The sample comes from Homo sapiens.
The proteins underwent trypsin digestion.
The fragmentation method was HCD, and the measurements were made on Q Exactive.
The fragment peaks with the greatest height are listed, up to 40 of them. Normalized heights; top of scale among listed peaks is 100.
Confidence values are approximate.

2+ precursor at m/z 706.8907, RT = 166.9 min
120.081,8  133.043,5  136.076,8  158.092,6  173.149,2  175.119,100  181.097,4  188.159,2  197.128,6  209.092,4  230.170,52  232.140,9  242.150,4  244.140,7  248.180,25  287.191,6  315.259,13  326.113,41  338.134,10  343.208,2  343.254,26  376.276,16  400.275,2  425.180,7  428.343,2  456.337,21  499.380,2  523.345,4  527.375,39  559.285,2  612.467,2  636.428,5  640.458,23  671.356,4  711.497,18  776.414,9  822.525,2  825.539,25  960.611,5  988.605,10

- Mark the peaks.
  136.076 (imm(Y)), 158.092 (y1-NH3), 175.119 (y1), 230.170 (tag ion), 315.259 (a1), 326.113 (y2), 343.254 (b1), 425.180 (y3), 428.343 (a2), 456.337 (b2), 499.380 (a3), 527.375 (b3), 612.467 (a4), 640.458 (b4), 711.497 (b5), 825.539 (b6), 960.611 (a7), 988.605 (b7)

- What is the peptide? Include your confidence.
    (tmt)-IIAIANYVC(triox)R [90%]

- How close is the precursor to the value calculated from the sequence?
  The error is -2.0 ppm relative to the theoretical m/z of 706.8921.

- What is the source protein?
  Gamma-interferon-inducible protein 16 (IFI16, Q16666), residues 629 to 638.